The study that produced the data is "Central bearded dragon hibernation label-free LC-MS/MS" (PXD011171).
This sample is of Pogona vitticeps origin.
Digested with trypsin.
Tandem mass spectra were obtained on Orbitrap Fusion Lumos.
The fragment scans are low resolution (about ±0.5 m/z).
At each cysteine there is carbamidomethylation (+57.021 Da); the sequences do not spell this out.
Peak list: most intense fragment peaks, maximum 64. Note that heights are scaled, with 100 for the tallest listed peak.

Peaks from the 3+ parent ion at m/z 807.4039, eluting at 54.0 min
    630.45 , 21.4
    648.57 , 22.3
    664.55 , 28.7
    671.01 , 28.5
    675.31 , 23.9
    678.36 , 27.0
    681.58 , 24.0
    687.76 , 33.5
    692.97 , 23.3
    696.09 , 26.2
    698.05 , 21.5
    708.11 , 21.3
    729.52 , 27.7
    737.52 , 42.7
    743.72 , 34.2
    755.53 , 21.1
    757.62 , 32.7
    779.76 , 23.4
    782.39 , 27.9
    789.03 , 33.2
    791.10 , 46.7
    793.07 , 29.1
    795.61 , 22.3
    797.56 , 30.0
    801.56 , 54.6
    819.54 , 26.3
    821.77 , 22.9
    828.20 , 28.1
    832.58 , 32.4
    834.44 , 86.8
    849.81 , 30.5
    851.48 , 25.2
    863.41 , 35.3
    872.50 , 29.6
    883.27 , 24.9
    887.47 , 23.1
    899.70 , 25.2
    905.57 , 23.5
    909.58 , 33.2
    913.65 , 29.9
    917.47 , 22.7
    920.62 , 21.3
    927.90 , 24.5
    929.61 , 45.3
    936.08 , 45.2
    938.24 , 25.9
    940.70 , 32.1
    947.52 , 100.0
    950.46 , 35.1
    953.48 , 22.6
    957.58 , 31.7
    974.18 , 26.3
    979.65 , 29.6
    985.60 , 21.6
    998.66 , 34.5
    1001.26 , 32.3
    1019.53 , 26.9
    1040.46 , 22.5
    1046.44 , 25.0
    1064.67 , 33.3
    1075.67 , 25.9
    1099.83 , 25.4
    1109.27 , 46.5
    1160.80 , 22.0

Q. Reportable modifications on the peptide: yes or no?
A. No, nothing to report.

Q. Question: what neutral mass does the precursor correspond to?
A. Evaluating 3 × (m/z − 1.00728) gives 2419.190 Da.

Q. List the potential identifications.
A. GFSEEQLRQGQNVIGLQMGSNK (confident, 99%)

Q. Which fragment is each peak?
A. 947.52: y9 or b8, 834.44: y8, 801.56: prec-H2O³⁺, 936.08: y17²⁺, 737.52: y14²⁺ or b13²⁺, 687.76: b12²⁺, 678.36: b6, 1075.67: b9, 1046.44: y10

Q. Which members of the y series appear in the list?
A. y8, y10 and y17.

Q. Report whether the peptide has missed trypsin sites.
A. 1 (after R8).

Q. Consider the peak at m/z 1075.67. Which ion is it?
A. The peak at m/z 1075.67 is b9: the first 9 residues (GFSEEQLRQ), charge 1+.